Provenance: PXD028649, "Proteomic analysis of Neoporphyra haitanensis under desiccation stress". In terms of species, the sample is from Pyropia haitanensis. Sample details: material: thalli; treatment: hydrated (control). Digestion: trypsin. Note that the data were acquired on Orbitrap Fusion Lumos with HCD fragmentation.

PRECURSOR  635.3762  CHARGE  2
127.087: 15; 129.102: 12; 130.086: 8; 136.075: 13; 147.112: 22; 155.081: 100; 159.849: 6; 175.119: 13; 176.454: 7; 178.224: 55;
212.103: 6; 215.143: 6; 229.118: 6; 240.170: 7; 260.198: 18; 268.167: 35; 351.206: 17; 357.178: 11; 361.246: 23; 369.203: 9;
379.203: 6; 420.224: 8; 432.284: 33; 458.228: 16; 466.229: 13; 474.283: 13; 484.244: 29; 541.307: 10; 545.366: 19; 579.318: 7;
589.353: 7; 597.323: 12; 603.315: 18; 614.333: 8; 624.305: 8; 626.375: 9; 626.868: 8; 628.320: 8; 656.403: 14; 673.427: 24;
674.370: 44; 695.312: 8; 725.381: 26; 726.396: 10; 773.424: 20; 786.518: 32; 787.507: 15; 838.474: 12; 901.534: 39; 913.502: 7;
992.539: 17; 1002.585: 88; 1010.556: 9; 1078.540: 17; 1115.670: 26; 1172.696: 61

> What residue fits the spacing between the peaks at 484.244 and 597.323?
The spacing of 113.079 matches leucine or isoleucine (L/I), whose residue mass is 113.084.

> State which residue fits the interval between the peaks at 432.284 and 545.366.
The gap amounts to 113.082; the matching residue is leucine or isoleucine (L/I) at residue mass 113.084.

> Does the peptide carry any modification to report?
Modifications to report: none.

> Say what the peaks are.
y1 +K at 147.112, y2 +L at 260.198, y3 +T at 361.246, y4 +A at 432.284, y5 +I at 545.366, y6 +Q at 673.427, y7 +L at 786.518, y8 +D at 901.534, y9 +T at 1002.585, y10 +L at 1115.670, y11 +G at 1172.696, b2 +PG at 155.081, b3 +L at 268.167, b5 +TD at 484.244, b6 +L at 597.323, b7 +Q at 725.381, b8 +I at 838.474, b10 +AT at 1010.556, y1-H2O at 129.102, y1-NH3 at 130.086, y6-NH3 at 656.403, b4-H2O at 351.206, b5-H2O at 466.229, b6-H2O at 579.318, b10-H2O at 992.539, a2 at 127.087, a3 at 240.170, precursor-H2O^2+ at 626.375, precursor-NH3^2+ at 626.868, internal-DL at 229.118, internal-DLQ at 357.178, internal-TDLQ at 458.228

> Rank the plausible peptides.
PGLTDLQIATLK
Confidence in the match: 99%

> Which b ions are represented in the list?
b2, b3, b5, b6, b7, b8 and b10.

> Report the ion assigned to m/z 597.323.
The peak at m/z 597.323 is the ion b6, which here means the first 6 residues (PGLTDL), charge 1+.